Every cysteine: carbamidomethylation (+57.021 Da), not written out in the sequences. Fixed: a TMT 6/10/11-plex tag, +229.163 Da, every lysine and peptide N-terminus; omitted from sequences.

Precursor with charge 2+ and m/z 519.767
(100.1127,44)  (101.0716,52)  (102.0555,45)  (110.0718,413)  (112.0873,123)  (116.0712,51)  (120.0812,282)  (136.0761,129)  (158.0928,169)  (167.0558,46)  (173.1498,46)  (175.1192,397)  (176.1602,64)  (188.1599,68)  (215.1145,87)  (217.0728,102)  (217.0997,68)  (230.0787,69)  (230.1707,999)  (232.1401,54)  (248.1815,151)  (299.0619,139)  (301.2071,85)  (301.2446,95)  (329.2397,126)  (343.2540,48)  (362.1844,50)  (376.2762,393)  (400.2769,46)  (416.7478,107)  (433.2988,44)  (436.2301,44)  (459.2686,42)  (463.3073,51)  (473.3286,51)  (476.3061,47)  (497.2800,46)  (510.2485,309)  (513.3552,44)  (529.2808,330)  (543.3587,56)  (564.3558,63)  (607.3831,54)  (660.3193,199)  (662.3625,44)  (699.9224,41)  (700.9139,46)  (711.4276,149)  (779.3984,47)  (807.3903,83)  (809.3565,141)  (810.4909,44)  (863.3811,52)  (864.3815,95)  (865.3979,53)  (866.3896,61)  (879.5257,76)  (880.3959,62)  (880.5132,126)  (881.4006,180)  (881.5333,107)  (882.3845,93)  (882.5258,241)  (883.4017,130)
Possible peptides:
- PSDMFGR (90%)
Formula: C42[13C]4H72N11[15N]O13S; Theoretical neutral mass: 1037.5167 Da; Protein: NADH dehydrogenase [ubiquinone] 1 alpha subcomplex subunit 9, mitochondrial (Ndufa9, Q5BK63); Order not fixed by the main ion series: P1-D3
Annotation:
ion	m/z
y1	175.1192
y2	232.1401
y4	510.2485
b3	529.2808
b4	660.3193
b5	807.3903
y1-NH3	158.0928
y2-NH3	215.1145
y3-NH3	362.1844
a5	779.3984
Imm-R-NH3	112.0873
Imm-F	120.0812
intact tag	230.1707

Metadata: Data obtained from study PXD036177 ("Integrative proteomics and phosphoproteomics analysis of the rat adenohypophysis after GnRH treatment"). Species: Rattus norvegicus. Experimental condition: material: adenohypophysis; multiplexed conditions: negative control and GnRH (gonadorelin) treated. Proteins were cut into peptides with trypsin. Run on Q Exactive HF, fragmented with HCD.